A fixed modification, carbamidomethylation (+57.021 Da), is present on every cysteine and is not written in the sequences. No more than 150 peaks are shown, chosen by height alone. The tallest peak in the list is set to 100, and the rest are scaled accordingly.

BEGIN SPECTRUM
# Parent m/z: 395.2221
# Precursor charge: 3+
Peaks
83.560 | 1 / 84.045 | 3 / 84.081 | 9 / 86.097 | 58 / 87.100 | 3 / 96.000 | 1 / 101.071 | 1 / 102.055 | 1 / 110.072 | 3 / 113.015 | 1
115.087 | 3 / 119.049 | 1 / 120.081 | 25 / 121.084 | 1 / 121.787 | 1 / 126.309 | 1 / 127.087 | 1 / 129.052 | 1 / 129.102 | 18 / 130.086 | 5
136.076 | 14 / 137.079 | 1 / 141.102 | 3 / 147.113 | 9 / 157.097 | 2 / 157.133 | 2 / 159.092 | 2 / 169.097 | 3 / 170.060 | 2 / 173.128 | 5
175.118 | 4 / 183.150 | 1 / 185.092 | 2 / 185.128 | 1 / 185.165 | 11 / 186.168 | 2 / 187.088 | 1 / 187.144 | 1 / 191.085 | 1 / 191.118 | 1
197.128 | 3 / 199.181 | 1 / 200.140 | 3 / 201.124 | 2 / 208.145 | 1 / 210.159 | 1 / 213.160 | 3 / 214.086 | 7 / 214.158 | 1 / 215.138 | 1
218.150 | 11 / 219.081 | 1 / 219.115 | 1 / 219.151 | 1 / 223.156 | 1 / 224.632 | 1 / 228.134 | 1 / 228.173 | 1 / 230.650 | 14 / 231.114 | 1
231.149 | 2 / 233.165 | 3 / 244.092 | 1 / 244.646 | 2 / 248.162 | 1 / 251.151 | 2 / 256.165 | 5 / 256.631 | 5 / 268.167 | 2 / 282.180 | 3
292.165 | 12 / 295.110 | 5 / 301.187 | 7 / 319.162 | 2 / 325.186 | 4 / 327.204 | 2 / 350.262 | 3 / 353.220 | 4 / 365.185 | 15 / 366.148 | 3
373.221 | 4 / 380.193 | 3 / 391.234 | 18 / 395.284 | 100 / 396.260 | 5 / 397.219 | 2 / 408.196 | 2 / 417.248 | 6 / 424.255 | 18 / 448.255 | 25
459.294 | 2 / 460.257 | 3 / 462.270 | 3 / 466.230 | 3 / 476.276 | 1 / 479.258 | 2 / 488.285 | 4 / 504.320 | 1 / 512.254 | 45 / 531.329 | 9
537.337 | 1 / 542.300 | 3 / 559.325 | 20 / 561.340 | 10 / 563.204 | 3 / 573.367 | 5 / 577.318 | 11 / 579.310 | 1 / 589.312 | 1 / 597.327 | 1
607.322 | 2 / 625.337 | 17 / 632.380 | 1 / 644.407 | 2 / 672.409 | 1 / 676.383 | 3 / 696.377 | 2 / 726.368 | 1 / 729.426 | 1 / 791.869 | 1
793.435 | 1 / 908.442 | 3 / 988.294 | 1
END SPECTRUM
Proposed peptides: {"YKVPALFM[Oxidation]AK": "99%"}
Formula: C57H90N12O13S; Cleavages seen: 8 of 9; Precursor neutral mass: 1182.644 Da; Residues whose order the peaks leave open: Y1-K2
Labelled peaks: [(84.081, "immonium K-NH3"), (86.097, "immonium L/I"), (87.100, "immonium L/I isotope"), (120.081, "immonium F"), (121.084, "immonium F isotope"), (129.102, "y1-H2O"), (130.086, "y1-NH3"), (136.076, "immonium Y"), (137.079, "immonium Y isotope"), (141.102, "int PA-CO"), (147.113, "y1"), (157.133, "int AL-CO"), (169.097, "int PA"), (185.128, "int AL"), (191.085, "int M[Oxidation]A-CO"), (197.128, "int VP"), (200.140, "y2-H2O"), (201.124, "y2-NH3"), (218.150, "y2"), (219.081, "int M[Oxidation]A"), (219.151, "y2 isotope"), (224.632, "y4-CH4SO(2+)"), (228.173, "int KV"), (244.646, "b4(2+)"), (256.631, "y4(2+)"), (268.167, "int VPA"), (282.180, "int PAL"), (292.165, "b2"), (295.110, "int FM[Oxidation]"), (301.187, "y3-CH4SO"), (365.185, "y3"), (366.148, "int FM[Oxidation]A"), (373.221, "b3-H2O"), (391.234, "b3"), (396.260, "int KVPA"), (397.219, "y7(2+)"), (408.196, "int LFM[Oxidation]"), (448.255, "y4-CH4SO"), (488.285, "b4"), (512.254, "y4"), (531.329, "a5"), (542.300, "b5-NH3"), (559.325, "b5"), (561.340, "y5-CH4SO"), (625.337, "y5"), (632.380, "y6-CH4SO"), (672.409, "b6"), (696.377, "y6"), (729.426, "y7-CH4SO"), (793.435, "y7")]

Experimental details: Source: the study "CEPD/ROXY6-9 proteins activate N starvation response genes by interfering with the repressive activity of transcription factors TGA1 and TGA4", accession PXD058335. This sample is of Arabidopsis thaliana origin. Recorded for this sample: strain: Col-0; material: root; treatment: biotin 150 µM, 1 h; extract: streptavidin pull-down of biotinylated proteins. Digestion protease: trypsin. Data acquired on Q Exactive HF. Note that fragments of known charge are reported as if singly charged.